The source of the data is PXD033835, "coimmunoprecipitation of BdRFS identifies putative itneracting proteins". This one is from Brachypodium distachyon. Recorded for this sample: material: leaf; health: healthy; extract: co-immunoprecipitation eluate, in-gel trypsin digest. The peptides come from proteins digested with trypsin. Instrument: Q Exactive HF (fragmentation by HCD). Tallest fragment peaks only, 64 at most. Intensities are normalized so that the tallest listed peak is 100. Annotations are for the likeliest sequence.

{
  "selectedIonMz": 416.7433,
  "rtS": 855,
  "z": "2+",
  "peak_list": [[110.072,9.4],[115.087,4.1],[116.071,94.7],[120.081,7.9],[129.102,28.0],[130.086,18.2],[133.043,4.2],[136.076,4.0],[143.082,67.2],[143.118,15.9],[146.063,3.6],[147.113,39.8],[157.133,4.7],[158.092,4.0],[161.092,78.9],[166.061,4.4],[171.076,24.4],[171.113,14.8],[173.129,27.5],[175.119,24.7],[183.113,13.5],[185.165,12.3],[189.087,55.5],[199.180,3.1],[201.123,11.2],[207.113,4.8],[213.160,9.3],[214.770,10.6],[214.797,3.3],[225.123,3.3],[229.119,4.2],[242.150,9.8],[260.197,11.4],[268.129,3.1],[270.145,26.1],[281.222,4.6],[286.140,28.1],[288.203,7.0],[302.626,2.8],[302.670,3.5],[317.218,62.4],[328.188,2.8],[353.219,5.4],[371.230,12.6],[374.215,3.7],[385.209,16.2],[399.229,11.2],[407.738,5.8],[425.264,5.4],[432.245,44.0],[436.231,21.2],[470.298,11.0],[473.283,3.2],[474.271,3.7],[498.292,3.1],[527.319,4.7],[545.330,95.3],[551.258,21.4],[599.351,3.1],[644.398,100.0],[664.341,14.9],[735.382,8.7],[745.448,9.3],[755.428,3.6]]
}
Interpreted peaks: y1-H2O = 129.102 | y1-NH3 = 130.086 | internal GL-CO = 143.118 | y1 = 147.113 | a2 = 161.092 | b2-H2O = 171.076 | internal GL = 171.113 | internal TV-CO = 173.129 | internal TV-H2O = 183.113 | internal VL-CO = 185.165 | b2 = 189.087 | internal TV = 201.123 | internal VL = 213.160 | internal LD = 229.119 | y2 = 260.197 | b3-H2O = 270.145 | internal LDG = 286.140 | y3 = 317.218 | internal VLD = 328.188 | internal VLDG = 385.209 | p-H2O++ = 407.738 | y4 = 432.245 | y5-H2O = 527.319 | y5 = 545.330 | y6 = 644.398 | y7 = 745.448
Proposed peptide: STVLDGLK (high)
Monoisotopic mass: 831.4702 Da
Precursor mass error: +2.2 ppm
Explained intensity: 64%
Termini: one end was not made by the enzyme